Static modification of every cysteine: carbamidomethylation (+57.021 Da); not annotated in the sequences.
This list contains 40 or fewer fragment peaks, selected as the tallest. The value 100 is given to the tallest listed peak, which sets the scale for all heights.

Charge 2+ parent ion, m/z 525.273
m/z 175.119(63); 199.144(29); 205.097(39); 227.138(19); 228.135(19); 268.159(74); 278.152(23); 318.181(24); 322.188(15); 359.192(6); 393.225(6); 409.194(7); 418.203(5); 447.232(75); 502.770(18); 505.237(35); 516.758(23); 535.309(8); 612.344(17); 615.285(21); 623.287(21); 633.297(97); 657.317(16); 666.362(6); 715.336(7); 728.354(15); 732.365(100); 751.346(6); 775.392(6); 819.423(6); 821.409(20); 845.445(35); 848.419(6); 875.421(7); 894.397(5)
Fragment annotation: 175.119 = y1 +R; 418.203 = y3 +NE; 505.237 = y4 +S; 633.297 = y5 +Q; 732.365 = y6 +V; 845.445 = y7 +I; 205.097 = b2 +GF; 318.181 = b3 +I; 875.421 = b8; 615.285 = y5-H2O; 715.336 = y6-NH3; 516.758 = precursor-NH3²⁺; 228.135 = int VQ
Best match: GFIVQSNER
ID confidence: 0.99
Elemental formula: C45H72N14O15; Calculated monoisotopic mass: 1048.5302 Da; Intensity explained: 54%; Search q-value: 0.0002; Cleavage: one end was not made by the enzyme; Order taken from the database: G1-F2, N7-E8

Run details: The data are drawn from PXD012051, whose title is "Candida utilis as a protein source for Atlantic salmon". Organism: Salmo salar. Sample conditions: material: blood plasma. Digest: trypsin. Data acquired on Q Exactive.